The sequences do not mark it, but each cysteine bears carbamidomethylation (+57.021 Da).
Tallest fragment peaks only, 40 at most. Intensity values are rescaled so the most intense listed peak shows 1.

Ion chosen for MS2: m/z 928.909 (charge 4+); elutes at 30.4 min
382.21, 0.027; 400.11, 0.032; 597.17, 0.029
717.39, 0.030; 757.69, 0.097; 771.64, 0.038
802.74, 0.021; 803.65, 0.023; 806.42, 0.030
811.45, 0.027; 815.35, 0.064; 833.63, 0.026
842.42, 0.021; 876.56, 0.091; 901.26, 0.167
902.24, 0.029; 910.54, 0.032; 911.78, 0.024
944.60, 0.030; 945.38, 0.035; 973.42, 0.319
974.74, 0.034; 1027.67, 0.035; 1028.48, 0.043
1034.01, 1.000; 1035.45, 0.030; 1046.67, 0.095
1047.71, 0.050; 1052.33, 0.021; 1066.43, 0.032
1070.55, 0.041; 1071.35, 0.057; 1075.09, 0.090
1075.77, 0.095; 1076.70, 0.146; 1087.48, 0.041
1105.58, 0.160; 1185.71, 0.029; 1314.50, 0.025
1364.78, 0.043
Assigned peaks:
y19++: 973.42
y17++: 901.26
y31+++: 1105.58
y14++: 757.69
y20++: 1046.67
y25+++: 876.56
y21++: 1075.09
b11+: 1087.48
b5+: 400.11
y18++: 944.60
b7-H2O+: 597.17
b5-H2O+: 382.21
y24+++: 833.63
b9-NH3+: 842.42
Candidate peptides: {"[-17.0265]-QGSGSSQPM[+15.9949]EVQEGYGFGSGDDPYSSAEPHVSGVKR": "highly likely"}
Explained intensity: 38% | Bond coverage: 9 of 35 | Protein match: Transcription intermediary factor 1-beta (TRIM28, Q13263) | Position in protein: 435-470 | Precursor neutral mass: 3711.607 Da | Residues whose order the peaks leave open: Q1-S5, S6-V11, E13-Y15, G20-D22, P23-R36

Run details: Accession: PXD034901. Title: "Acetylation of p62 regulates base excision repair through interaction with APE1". Taxon: Homo sapiens. Digest: trypsin. Spectra were recorded on LTQ Orbitrap Elite using CID fragmentation. Fragments were measured at unit resolution, so match them within 0.5 m/z.